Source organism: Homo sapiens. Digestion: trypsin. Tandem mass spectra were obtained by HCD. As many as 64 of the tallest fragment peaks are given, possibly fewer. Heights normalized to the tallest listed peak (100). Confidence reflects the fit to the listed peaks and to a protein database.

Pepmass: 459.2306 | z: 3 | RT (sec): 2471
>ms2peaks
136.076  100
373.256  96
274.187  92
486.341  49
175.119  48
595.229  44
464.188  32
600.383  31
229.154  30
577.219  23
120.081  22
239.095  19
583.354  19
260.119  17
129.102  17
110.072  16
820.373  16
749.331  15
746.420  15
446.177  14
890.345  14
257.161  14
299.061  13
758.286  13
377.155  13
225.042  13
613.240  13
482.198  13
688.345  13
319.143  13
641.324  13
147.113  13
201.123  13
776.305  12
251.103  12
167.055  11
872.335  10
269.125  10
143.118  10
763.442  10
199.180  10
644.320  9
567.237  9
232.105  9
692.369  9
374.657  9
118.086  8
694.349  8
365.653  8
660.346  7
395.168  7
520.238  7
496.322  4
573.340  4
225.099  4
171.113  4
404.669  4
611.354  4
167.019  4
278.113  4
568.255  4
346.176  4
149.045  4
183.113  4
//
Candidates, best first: {"EQHSMYNLVVR": "almost certain, 99%"}
Formula: C59H94N18O18S | Calculated mass: 1374.6714 Da | Precursor error: -1.1 ppm | Bond coverage: 8 of 10 | Protein: Desmoglein-4 (DSG4, Q86SJ6) | Protein positions: 228-238 | Species: Homo sapiens | Precursor neutral mass: 1374.670 Da
Annotation:
110.072,imm(H)
136.076,imm(Y)
175.119,y1
225.099,internal HS
257.161,y2-17
274.187,y2
278.113,internal YN
373.256,y3
377.155,b3-18
395.168,b3
464.188,b4-18
482.198,b4
486.341,y4
583.354,y5-17
595.229,b5-18
600.383,y5
613.240,b5
688.345,prec^2
746.420,y6-17
758.286,b6-18
763.442,y6
776.305,b6
872.335,b7-18
890.345,b7